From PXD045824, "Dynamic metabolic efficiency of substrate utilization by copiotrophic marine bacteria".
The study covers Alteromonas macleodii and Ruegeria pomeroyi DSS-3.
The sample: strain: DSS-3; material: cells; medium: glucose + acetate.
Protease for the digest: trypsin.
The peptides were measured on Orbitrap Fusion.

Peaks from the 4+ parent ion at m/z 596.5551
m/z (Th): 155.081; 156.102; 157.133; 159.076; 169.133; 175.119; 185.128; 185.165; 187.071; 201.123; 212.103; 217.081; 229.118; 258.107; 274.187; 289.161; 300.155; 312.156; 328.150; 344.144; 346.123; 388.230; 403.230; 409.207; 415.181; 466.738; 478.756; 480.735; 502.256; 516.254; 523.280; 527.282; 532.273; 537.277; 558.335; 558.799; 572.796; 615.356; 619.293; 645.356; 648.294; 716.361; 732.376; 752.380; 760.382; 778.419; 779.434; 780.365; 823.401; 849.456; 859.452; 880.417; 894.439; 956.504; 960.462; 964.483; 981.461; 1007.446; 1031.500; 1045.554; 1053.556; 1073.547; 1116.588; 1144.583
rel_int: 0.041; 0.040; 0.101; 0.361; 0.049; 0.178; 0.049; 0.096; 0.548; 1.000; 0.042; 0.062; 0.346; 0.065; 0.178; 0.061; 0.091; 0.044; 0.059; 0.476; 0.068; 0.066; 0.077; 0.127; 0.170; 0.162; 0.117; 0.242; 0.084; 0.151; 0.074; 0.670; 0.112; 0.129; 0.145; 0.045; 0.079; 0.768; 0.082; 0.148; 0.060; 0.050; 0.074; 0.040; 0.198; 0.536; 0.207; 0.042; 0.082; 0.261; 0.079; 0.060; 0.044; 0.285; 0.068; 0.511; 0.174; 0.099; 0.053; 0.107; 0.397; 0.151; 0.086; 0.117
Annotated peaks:
m/z 175.119: y1
m/z 274.187: y2
m/z 403.230: y3
m/z 532.273: y4
m/z 645.356: y5
m/z 760.382: y6
m/z 859.452: y7
m/z 956.504: y8
m/z 478.756: y8++
m/z 1053.556: y9
m/z 527.282: y9++
m/z 187.071: b2
m/z 258.107: b3
m/z 159.076: a2
m/z 312.156: internal PVD
m/z 409.207: internal PPVD
First choice: GEAPNTERPGAHLPPVDLEEVR, 99%
Modifications: none | Calculated monoisotopic mass: 2382.1928 Da | Precursor error: -0.6 ppm | Explained intensity: 32% | Cleavages seen: 11 of 21 | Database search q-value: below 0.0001 | Organism: Ruegeria pomeroyi | Neutral mass: 2382.191 Da | Order not fixed by the main ion series: G1-E2, P4-L13